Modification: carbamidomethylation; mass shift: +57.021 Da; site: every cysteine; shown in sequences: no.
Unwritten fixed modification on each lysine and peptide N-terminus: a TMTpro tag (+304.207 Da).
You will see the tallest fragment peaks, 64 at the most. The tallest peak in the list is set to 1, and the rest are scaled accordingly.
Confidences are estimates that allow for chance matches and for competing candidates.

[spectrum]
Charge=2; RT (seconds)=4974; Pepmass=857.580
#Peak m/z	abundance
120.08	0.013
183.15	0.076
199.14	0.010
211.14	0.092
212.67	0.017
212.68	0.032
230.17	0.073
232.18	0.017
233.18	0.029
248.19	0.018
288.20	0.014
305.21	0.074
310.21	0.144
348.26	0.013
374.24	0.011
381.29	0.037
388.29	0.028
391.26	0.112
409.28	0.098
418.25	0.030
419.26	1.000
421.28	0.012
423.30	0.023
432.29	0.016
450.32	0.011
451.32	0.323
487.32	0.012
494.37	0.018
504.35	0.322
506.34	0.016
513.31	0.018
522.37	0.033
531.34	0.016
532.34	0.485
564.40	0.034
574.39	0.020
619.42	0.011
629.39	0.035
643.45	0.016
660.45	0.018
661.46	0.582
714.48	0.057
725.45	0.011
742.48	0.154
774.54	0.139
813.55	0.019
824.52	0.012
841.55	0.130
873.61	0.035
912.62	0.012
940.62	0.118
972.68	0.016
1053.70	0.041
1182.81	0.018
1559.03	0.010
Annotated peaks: 451.32 is y1 +K, 564.40 is y2 +L, 661.46 is y3 +P, 774.54 is y4 +L, 873.61 is y5 +V, 972.68 is y6 +V, 1182.81 is y8 +PI, 419.26 is b1 +N, 532.34 is b2 +I, 629.39 is b3 +P, 742.48 is b4 +I, 841.55 is b5 +V, 940.62 is b6 +V, 1053.70 is b7 +L, 643.45 is y3-H2O, 725.45 is b4-NH3, 824.52 is b5-NH3, 391.26 is a1, 504.35 is a2, 714.48 is a4, 813.55 is a5, 912.62 is a6, 183.15 is IP-CO internal, 199.14 is VV internal, 211.14 is IP internal, 310.21 is PIV internal, 409.28 is PIVV internal, 423.30 is IPIV internal, 522.37 is PIVVL internal, 619.42 is PIVVLP internal, 305.21 is whole tag
Interpretation: NIPIVVLPLK (firm)
Modified residues: only the fixed ones; Formula: C70[13C]14H146N14[15N]4O18; Theoretical neutral mass: 1713.1414 Da; Bond coverage: 9 of 9; Protein match: Immunoglobulin superfamily member 3 (Igsf3, A0A0G2K7L2); Position in protein: 399-408; Protein's organism: Rattus norvegicus; Neutral mass: 1713.145 Da; Order not fixed by the main ion series: none

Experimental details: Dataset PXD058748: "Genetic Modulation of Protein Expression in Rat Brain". The sample was obtained from Rattus norvegicus. The sample: material: whole brain. The peptides result from digestion with trypsin. Instrument = Orbitrap Fusion; fragmentation = HCD.